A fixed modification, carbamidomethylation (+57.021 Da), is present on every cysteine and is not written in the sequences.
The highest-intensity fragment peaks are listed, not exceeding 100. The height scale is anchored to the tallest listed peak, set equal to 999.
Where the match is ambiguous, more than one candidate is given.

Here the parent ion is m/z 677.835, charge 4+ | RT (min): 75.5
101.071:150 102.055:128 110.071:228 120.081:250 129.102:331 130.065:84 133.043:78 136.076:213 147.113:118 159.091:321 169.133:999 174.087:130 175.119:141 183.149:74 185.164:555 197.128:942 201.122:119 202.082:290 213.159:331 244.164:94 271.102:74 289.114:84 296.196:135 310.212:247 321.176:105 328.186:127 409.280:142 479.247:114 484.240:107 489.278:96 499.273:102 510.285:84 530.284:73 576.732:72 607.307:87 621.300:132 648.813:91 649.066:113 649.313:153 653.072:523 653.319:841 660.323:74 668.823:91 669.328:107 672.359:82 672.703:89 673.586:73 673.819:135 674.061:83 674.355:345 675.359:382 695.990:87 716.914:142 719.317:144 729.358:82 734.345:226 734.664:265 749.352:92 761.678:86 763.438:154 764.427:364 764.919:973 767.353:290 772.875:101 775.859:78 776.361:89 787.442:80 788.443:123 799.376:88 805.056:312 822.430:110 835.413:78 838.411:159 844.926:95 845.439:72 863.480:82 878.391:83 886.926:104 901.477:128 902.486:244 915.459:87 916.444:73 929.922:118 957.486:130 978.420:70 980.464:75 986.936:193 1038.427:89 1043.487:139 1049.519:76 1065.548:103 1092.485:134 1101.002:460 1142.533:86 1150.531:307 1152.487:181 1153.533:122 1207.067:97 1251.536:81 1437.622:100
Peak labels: y1 147.113, y3 321.176, y4 484.240, y5 621.300, y6 749.352, y7 878.391, y8 1038.427, y9 1152.487, y9++ 576.732, y10 1251.536, y11 1437.622, y11++ 719.317, y12++ 775.859, y15++ 929.922, y16++ 986.936, y17++ 1043.487, y17+++ 695.990, y18++ 1101.002, y18+++ 734.345, y19++ 1150.531, y19+++ 767.353, y20++ 1207.067, y20+++ 805.056, y22++++ 653.072, b2 197.128, b3 296.196, b4 409.280, y1-H2O 129.102, y16-NH3++ 978.420, y18-NH3++ 1092.485, a2 169.133, precursor-NH3++++ 673.586, PVL internal 310.212, LVD internal 328.186, immonium Q 101.071, immonium E 102.055, immonium H 110.071, immonium C(cam) 133.043, immonium Y 136.076, immonium W 159.091, y22++++ isotope 653.319, y12++ isotope 776.361
Rank 1: VPVLVDLNGNHLWVNCEQHYSSK
Estimated probability: 0.99
Modifications: only the fixed ones; Formula: C120H182N34O36S; Intensity explained: 52%; Specificity: one end was not made by the enzyme; Order not shown by the fragments: G9-H11

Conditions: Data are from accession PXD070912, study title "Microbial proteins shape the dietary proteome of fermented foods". Experimental condition: material: tempeh; extract: SDS lysate, S-Trap tryptic peptides. Digestion protease: trypsin. Data were collected with HCD fragmentation on Orbitrap Exploris 480.